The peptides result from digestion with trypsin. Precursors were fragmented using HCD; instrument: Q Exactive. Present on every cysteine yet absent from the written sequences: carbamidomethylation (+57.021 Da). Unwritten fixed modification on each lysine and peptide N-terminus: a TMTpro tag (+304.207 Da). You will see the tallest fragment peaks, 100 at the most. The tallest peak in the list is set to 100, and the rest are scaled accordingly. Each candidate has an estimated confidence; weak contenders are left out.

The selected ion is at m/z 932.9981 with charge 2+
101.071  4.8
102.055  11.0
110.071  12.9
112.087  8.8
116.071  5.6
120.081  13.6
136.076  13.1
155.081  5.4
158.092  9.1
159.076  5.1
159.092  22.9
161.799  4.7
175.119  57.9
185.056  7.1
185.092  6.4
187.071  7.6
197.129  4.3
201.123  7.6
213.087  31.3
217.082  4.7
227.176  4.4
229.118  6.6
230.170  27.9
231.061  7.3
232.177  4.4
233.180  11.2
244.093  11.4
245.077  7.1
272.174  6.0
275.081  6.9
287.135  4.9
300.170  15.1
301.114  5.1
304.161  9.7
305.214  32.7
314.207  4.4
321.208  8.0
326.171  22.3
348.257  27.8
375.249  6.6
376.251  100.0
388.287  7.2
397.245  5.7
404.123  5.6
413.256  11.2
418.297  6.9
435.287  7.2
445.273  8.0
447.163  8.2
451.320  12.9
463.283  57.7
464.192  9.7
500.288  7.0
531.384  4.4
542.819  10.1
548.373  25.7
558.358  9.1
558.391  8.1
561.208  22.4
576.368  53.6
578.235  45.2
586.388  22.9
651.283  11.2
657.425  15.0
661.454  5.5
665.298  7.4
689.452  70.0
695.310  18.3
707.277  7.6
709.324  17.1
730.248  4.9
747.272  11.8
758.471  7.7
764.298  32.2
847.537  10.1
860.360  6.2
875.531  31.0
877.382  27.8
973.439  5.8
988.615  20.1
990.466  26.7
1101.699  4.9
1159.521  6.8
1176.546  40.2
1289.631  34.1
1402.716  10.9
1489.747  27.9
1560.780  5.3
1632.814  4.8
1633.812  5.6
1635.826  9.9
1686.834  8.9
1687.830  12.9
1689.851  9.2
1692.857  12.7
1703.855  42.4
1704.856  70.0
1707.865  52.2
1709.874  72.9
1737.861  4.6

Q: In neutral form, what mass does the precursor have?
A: First m/z − 1.00728, then × 2: 1863.982 Da.

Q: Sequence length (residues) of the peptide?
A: It contains 13 residues.

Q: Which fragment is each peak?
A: y1 +R = 175.119; y2 +E = 304.161; y3 +C = 464.192; y4 +N = 578.235; y5 +E = 707.277; y6 +G = 764.298; y7 +I = 877.382; y8 +L = 990.466; y9 +W = 1176.546; y10 +L = 1289.631; y11 +I = 1402.716; y12 +S = 1489.747; b1 +A = 376.251; b2 +S = 463.283; b3 +I = 576.368; b4 +L = 689.452; b5 +W = 875.531; b6 +L = 988.615; b7 +I = 1101.699; y1-NH3 = 158.092; y2-NH3 = 287.135; y3-NH3 = 447.163; y4-NH3 = 561.208; y6-NH3 = 747.272; y7-NH3 = 860.360; y8-NH3 = 973.439; y9-NH3 = 1159.521; b2-H2O = 445.273; b3-H2O = 558.358; a1 = 348.257; a2 = 435.287; a3 = 548.373; a4 = 661.454; a5 = 847.537; internal-GE-CO = 159.076; internal-GE = 187.071; internal-SI = 201.123; internal-IL = 227.176; internal-EN = 244.093; internal-LW-CO = 272.174; internal-NC = 275.081; internal-LW = 300.170; internal-GEN = 301.114; internal-SIL = 314.207; internal-ENC = 404.123; internal-ILW = 413.256; internal-SILW = 500.288; immonium E = 102.055; immonium R-NH3 = 112.087; immonium W = 159.092; tag ion = 305.214

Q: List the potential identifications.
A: ASILWLIGENCER
Confidence: firm, 99%

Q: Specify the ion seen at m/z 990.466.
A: The peak at m/z 990.466 is the ion y8, which here means the last 8 residues (LIGENCER), charge 1+.

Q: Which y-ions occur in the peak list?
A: y1, y2, y3, y4, y5, y6, y7, y8, y9, y10, y11 and y12.

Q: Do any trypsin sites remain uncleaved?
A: No.

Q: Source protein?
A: AP-3 complex subunit beta-1 (AP3B1, O00203), residues 497 to 509.